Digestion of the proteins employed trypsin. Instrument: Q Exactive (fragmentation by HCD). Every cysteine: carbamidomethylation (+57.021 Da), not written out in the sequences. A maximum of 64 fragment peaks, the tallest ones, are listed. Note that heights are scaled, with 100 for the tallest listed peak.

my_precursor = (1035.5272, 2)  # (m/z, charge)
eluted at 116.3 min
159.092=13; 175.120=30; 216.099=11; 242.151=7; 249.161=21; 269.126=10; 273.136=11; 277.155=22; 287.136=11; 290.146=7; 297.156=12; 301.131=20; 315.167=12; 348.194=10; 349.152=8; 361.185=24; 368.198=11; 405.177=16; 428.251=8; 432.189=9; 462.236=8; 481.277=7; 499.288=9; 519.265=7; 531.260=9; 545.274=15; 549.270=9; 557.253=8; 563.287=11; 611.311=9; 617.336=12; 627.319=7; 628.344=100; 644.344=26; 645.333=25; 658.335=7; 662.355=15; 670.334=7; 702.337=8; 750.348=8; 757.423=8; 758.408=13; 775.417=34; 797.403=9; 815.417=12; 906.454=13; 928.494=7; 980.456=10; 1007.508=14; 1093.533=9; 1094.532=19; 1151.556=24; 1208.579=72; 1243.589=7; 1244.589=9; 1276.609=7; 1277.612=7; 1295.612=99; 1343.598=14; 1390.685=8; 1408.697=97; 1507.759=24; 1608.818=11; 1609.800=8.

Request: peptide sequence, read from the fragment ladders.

Precursor at m/z 1035.5272 and 2+, hence neutral mass 2069.040 Da.

y ions, from the C-terminus, starting at water plus a proton (19.018):
y1 175.120: +156.102 = R
y2 290.146: +115.026 = D
y3 361.185: +71.039 = A
y ion 628.344: +267.159 = a gap of unknown composition
y ion 775.417: +147.073 = F
y ion 906.454: +131.037 = M
y ion 1007.508: +101.054 = T
y ion 1094.532: +87.024 = S
y ion 1151.556: +57.024 = G
y ion 1208.579: +57.023 = G
y ion 1408.697: +200.118 = a gap (could be L/I + S, or T + V, in either order)
y ion 1507.759: +99.062 = V
y ion 1608.818: +101.059 = T
Taking the last y ion from MH+ leaves 461.23 = a gap of unknown composition

b series from the N-terminal end, starting value H+ (1.007):
b2 277.155: +276.148 = a gap (could be L/I + Y, in either order)
b3 348.194: +71.039 = A
b4 462.236: +114.042 = N
b5 563.287: +101.051 = T
b6 662.355: +99.068 = V

Together the steps give [gap 276.148]ANTV[gap 200.118]GGSTMF[gap 267.159]ADR, with each open stretch written as its mass.

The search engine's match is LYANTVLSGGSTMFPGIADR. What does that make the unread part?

LY accounts for the 276.148 gap (calc. 276.147).
LS accounts for the 200.118 gap (calc. 200.116).
PGI accounts for the 267.159 gap (calc. 267.158).
Peptide mass: 2069.025 Da (calculated).

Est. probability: 99%
Labelled peaks:
m/z 628.344: y6
m/z 1408.697: y14
m/z 1208.579: y12
m/z 775.417: y7
m/z 175.120: y1
m/z 644.344: b6-H2O
m/z 645.333: b6-NH3
m/z 1507.759: y15
m/z 1151.556: y11
m/z 361.185: y3
m/z 277.155: b2
m/z 249.161: a2
m/z 1094.532: y10
m/z 545.274: b5-H2O
m/z 662.355: b6
m/z 1007.508: y9
m/z 906.454: y8
m/z 758.408: b7-NH3
m/z 297.156: int. NTV-H2O
m/z 315.167: int. NTV
m/z 287.136: int. ANT
m/z 1608.818: y16
m/z 563.287: b5
m/z 216.099: int. NT
m/z 269.126: int. ANT-H2O
m/z 348.194: b3
m/z 611.311: y6-NH3
m/z 757.423: b7-H2O
m/z 349.152: int. YAN
m/z 428.251: int. NTVL
m/z 462.236: b4
m/z 1390.685: y14-H2O
m/z 242.151: int. GIA
m/z 290.146: y2
m/z 1277.612: b13-H2O